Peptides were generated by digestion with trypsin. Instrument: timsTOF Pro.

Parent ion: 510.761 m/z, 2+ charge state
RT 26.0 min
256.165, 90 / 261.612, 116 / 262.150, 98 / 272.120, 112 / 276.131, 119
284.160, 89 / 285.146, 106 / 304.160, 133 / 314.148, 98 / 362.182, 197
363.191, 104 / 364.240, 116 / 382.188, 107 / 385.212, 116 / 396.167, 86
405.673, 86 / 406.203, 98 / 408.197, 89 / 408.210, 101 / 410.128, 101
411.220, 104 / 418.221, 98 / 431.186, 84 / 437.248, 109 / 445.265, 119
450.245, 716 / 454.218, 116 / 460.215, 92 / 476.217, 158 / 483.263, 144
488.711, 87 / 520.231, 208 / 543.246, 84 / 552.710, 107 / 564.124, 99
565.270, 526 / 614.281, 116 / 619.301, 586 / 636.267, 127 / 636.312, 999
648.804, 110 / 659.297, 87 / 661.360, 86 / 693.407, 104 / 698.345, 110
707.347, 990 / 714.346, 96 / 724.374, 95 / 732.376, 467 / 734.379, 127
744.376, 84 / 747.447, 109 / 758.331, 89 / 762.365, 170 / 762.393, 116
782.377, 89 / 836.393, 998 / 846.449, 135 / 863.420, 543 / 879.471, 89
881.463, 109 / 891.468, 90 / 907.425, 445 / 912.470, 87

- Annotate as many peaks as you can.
  y6 (636.312); y8 (836.393); y7 (707.347); y4 (450.245); y5 (565.270); y9 (907.425); y3-NH3 (362.182); b4 (385.212); y9++ (454.218)

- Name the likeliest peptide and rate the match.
  #1 LAEAADAFGR [99%]

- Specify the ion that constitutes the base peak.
  m/z 636.312 is labelled y6, which refers to the last 6 residues (ADAFGR), charge 1+.